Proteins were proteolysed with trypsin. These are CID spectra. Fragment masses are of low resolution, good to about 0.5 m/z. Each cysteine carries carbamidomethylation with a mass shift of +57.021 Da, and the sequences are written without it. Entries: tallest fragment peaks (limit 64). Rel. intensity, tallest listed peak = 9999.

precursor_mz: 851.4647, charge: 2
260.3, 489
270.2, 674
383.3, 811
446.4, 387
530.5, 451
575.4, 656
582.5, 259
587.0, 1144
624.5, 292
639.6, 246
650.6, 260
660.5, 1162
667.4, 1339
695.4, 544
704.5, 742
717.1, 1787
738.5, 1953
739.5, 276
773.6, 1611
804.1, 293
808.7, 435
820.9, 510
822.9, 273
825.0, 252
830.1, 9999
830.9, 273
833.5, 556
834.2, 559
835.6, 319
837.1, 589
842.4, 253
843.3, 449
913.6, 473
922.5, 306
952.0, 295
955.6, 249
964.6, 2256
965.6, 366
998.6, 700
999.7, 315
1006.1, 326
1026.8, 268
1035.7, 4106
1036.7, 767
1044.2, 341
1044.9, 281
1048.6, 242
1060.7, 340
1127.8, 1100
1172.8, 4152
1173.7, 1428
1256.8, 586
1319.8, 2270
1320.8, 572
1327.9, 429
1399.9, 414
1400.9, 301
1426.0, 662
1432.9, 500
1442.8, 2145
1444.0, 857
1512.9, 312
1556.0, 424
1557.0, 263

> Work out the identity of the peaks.
260.3 y(2) +IK | 446.4 y(4) +AD | 575.4 y(5) +E | 704.5 y(6) +E | 964.6 y(8) +LF | 1035.7 y(9) +A | 1172.8 y(10) +H | 587.0 y(10)^2 | 1319.8 y(11) +F | 660.5 y(11)^2 | 1432.9 y(12) +L | 717.1 y(12)^2 | 773.6 y(13)^2 +L | 270.2 b(2) +[Carbamyl]-LL | 383.3 b(3) +L | 530.5 b(4) +F | 667.4 b(5) +H | 738.5 b(6) +A | 998.6 b(8) +LF | 1127.8 b(9) +E | 1256.8 b(10) +E | 1327.9 b(11) +A | 1442.8 b(12) +D | 1556.0 b(13) +I | 833.5 y(7)-H2O | 639.6 a(5) | 739.5 b(6) iso1 | 965.6 y(8) iso1 | 999.7 b(8) iso1 | 1036.7 y(9) iso1 | 1173.7 y(10) iso1 | 1320.8 y(11) iso1 | 1444.0 b(12) iso1 | 1557.0 b(13) iso1

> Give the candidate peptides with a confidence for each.
* [Carbamyl]-LLLFHALFEEADIK, 0.85

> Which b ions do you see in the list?
b2, b3, b4, b5, b6, b8, b9, b10, b11, b12 and b13.

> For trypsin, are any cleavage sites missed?
Missed cleavages: none.

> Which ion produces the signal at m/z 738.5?
That's b(6) at m/z 738.5, in other words the first 6 residues (LLLFHA), charge 1+.